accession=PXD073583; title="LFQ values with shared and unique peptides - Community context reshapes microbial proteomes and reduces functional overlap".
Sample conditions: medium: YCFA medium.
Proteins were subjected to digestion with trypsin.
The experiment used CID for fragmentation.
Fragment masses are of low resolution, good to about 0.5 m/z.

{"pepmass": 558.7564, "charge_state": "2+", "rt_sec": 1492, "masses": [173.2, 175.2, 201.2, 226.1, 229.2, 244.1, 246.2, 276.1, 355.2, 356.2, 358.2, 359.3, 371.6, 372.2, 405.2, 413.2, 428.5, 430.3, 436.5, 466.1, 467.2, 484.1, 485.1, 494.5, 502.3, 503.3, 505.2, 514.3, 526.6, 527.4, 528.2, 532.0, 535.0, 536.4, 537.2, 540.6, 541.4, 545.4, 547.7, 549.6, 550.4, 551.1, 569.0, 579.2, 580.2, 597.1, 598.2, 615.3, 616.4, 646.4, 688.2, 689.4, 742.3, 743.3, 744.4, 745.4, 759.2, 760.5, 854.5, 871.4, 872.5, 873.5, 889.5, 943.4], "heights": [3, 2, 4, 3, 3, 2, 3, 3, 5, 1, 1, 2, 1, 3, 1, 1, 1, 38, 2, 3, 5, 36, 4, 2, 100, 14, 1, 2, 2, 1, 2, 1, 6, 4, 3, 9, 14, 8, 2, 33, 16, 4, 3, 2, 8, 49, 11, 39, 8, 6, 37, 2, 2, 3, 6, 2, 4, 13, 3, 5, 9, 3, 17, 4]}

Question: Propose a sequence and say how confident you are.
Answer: ENEELPEEK (0.99)

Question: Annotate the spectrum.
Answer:
y2 276.1
y3 405.2
y4 502.3
y6 744.4
b2 244.1
b2-H2O 226.1
b3-H2O 355.2
b4-H2O 484.1
y5 or b5 615.3
prec-H2O++ 549.6
y4 isotope 503.3
y6 isotope 745.4

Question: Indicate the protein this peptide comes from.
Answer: Elongation factor Ts (tsf, A0A1M5YT49, Butyrivibrio fibrisolvens), residues 223 to 231.

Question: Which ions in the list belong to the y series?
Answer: y2, y3, y4 and y6.

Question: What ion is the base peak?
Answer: m/z 502.3: y4, the last 4 residues (PEEK), charge 1+.